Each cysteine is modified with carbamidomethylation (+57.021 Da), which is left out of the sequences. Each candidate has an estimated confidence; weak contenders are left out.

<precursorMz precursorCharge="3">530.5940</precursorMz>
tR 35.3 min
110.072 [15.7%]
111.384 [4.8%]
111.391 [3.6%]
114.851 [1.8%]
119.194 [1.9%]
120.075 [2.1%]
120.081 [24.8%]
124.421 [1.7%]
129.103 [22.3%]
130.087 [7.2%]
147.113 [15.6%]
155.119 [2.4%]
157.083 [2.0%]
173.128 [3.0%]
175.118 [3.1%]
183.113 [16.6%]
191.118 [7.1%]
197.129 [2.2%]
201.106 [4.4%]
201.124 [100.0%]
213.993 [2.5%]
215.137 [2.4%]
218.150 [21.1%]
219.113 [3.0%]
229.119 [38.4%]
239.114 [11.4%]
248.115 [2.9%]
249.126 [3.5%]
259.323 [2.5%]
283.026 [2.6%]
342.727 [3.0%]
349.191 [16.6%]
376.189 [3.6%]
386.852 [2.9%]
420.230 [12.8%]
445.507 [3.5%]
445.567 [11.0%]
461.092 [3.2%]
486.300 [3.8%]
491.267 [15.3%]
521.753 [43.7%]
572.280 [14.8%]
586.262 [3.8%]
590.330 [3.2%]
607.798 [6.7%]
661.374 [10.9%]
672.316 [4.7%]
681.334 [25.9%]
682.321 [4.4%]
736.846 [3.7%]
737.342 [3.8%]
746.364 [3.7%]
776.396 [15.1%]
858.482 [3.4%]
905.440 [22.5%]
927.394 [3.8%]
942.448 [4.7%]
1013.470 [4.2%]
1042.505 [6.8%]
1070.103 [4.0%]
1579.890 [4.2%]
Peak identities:
y1: 147.113
y2: 218.150
y3: 349.191
y4: 420.230
y5: 491.267
y6: 590.330
y7: 661.374
y8: 776.396
y9: 905.440
y10: 1042.505
y10(2+): 521.753
y11(2+): 572.280
y12(2+): 607.798
y13(2+): 681.334
b2: 229.119
b3: 376.189
y1-H2O: 129.103
y1-NH3: 130.087
y14-H2O(2+): 736.846
y14-NH3(2+): 737.342
a2: 201.124
int. FA-CO: 191.118
int. FA: 219.113
int. TH: 239.114
Imm-H: 110.072
Imm-F: 120.081
Best hit: VEFATHEDAVAAMAK
Conf.: 0.99
Mods: none
Monoisotopic mass: 1588.7555 Da
Precursor mass error: +2.9 ppm
Explained intensity: 78%
Bond coverage: 13 of 14
Source protein: Heterogeneous nuclear ribonucleoprotein H2 (HNRNPH2, P55795)
Position in protein: 333-347
Taxon: Homo sapiens
Stretches of unproven order: V1-E2

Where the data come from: Sample from Homo sapiens. Ions fragmented via HCD.